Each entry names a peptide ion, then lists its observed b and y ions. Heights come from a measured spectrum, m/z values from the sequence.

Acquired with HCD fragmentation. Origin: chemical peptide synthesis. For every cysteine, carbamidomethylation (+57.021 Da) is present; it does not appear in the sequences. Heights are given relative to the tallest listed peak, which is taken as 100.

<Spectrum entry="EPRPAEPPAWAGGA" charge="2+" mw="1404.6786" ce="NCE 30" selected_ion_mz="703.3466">
<mass>945.479 680.336 726.357 601.801 566.283 275.135 630.312 147.076 1131.558 551.294 204.098 473.243 461.214 389.198 777.389 1202.595 658.823 383.204 629.304</mass>
<relInt>100 93 71 67 66 41 35 34 33 31 25 22 21 17 16 16 14 9 9</relInt>
<label>"b9" "b6" "y8" "b11++" "b10++" "y4" "b12++" "y2" "b10" "b5" "y3" "b9++" "y5" "b7++" "b7" "b11" "b13++" "b3" "y7"</label>
</Spectrum>

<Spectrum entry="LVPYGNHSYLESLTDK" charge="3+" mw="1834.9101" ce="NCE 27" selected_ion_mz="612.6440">
<mass>812.386 213.160 763.860 682.328 805.430 563.304 692.346 968.494 1055.526 147.113 363.187 262.140</mass>
<relInt>100 14 14 10 6 5 5 3 3 2 2 1</relInt>
<label>"y14++" "b2" "y13++" "y12++" "y7" "y5" "y6" "y8" "y9" "y1" "y3" "y2"</label>
</Spectrum>

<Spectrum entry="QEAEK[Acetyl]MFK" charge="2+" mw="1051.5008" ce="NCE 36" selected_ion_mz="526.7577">
<mass>294.181 795.407 595.327 147.113 425.222 724.370 924.450 258.108 458.188 329.146 398.207 628.294 362.689</mass>
<relInt>100 85 84 80 63 46 12 9 7 5 2 2 1</relInt>
<label>"y2" "y6" "y4" "y1" "y3" "y5" "y7" "b2" "b4" "b3" "y6++" "b5" "y5++"</label>
</Spectrum>

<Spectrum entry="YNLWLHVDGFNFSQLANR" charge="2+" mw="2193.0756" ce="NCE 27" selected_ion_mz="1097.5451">
<mass>1098.537 1268.602 926.488 391.198 752.868 827.420 1153.575 1367.670 1504.729 278.114 577.277 690.361 902.450 1041.515 809.410 958.992</mass>
<relInt>100 5 4 3 3 3 3 3 3 2 2 2 2 2 1 1</relInt>
<label>"b9" "y11" "b7" "b3" "y13++" "b6" "y10" "y12" "y13" "b2" "b4" "b5" "y15++" "b8" "y14++" "y16++"</label>
</Spectrum>

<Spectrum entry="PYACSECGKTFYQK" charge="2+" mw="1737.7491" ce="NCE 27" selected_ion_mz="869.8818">
<mass>739.824 821.355 261.123 1247.573 1031.498 332.160 686.351 704.305 492.191 438.235 1464.592 275.171 1407.603 1478.640 796.829 1053.413 871.467 708.266 868.296 1301.529 585.303 1160.541 147.113 1154.460</mass>
<relInt>100 50 42 39 32 29 29 29 28 26 25 24 23 21 19 19 18 17 16 16 15 15 8 6</relInt>
<label>"y12++" "y13++" "b2" "y10" "y8" "b3" "y5" "y11++" "b4" "y3" "b12" "y2" "y11" "y12" "b13++" "b9" "y7" "b6" "b7" "b11" "y4" "y9" "y1" "b10"</label>
</Spectrum>

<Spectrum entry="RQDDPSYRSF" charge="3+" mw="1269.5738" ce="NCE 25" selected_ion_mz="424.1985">
<mass>515.221 572.283 659.315 378.687 400.194 756.367 166.086 409.219 285.167 612.274 306.640 258.114 553.255 699.306 286.645 350.156 509.739 200.601 253.118</mass>
<relInt>100 48 42 31 24 20 16 9 8 7 5 4 3 3 2 2 2 1 1</relInt>
<label>"b4" "y4" "y5" "y6++" "b3" "y6" "y1" "y3" "b2" "b5" "b5++" "b4++" "b9++" "b6" "y4++" "b6++" "b8++" "b3++" "y2"</label>
</Spectrum>

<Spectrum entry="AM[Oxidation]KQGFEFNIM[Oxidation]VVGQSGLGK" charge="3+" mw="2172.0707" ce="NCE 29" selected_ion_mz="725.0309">
<mass>646.352 745.420 844.489 991.524 535.242 204.134 461.272 147.113 591.784 1069.477 219.080 665.302 808.366 679.323 374.240 475.233 496.266 552.808 1104.608 589.330 1182.561 317.218 347.175 955.434 478.221 714.836 532.255 978.006</mass>
<relInt>100 100 64 51 24 21 21 18 16 16 15 15 13 12 11 10 10 10 9 8 8 7 7 7 4 4 3 3</relInt>
<label>"y7" "y8" "y9" "y10" "b9++" "y2" "y5" "y1" "b10++" "b9" "b2" "b11++" "b7" "b6" "y4" "b4" "y10++" "y11++" "y11" "y6" "b10" "y3" "b3" "b8" "b8++" "b12++" "b5" "y18++"</label>
</Spectrum>

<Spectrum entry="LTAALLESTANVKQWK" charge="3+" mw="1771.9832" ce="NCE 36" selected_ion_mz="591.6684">
<mass>215.139 1061.574 589.346 1190.616 802.457 147.113 357.213 333.192 873.494 461.251 652.354 531.291 974.542 1303.700 595.812 688.414 286.176 708.896 487.775 744.414 437.251</mass>
<relInt>100 94 71 67 54 51 47 42 42 38 38 37 37 36 29 26 16 12 11 11 7</relInt>
<label>"b2" "y9" "y4" "y10" "y6" "y1" "b4" "y2" "y7" "y3" "y11++" "y9++" "y8" "y11" "y10++" "y5" "b3" "y12++" "y8++" "y13++" "y7++"</label>
</Spectrum>